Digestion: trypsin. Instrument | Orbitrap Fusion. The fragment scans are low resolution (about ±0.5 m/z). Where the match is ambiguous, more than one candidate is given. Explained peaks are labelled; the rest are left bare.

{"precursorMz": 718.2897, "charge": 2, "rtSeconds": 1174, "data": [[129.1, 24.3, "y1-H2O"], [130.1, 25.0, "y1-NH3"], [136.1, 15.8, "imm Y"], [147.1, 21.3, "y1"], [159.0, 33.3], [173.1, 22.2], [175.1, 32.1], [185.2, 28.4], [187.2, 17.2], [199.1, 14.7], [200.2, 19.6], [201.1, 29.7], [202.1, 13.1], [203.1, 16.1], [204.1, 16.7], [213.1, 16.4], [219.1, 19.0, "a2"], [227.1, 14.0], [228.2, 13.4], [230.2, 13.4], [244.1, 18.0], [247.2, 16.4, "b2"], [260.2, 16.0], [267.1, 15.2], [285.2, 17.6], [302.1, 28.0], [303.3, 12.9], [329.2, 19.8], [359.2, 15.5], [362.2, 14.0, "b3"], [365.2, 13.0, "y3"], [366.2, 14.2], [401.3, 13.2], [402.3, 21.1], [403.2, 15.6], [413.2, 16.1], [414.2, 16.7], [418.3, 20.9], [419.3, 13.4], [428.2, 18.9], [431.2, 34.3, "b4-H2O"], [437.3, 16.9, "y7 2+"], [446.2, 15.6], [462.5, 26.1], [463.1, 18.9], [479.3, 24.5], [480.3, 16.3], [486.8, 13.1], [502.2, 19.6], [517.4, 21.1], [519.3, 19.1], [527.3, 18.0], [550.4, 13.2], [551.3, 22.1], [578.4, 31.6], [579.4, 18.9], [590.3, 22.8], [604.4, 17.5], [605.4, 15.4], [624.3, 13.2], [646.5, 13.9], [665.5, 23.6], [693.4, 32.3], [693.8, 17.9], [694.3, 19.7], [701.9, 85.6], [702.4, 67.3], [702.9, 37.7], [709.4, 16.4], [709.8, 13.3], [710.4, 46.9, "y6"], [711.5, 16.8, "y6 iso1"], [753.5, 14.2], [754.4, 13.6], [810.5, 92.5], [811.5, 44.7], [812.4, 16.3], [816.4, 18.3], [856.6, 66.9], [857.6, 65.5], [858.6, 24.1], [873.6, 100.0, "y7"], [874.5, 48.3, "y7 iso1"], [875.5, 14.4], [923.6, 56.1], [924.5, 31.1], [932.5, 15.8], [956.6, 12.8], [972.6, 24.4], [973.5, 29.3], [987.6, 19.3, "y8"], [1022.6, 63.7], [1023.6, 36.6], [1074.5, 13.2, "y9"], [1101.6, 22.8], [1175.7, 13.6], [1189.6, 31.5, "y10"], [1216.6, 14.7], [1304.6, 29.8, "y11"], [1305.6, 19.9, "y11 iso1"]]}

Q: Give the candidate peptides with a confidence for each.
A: MDDSNYSEEAFK, probability 99%

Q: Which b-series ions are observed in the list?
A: b2 and b3.

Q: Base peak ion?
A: For m/z 873.6, the assignment is y7: the last 7 residues (YSEEAFK), charge 1+.

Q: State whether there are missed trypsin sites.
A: The peptide contains none.

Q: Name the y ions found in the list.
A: y1, y3, y6, y7, y8, y9, y10 and y11.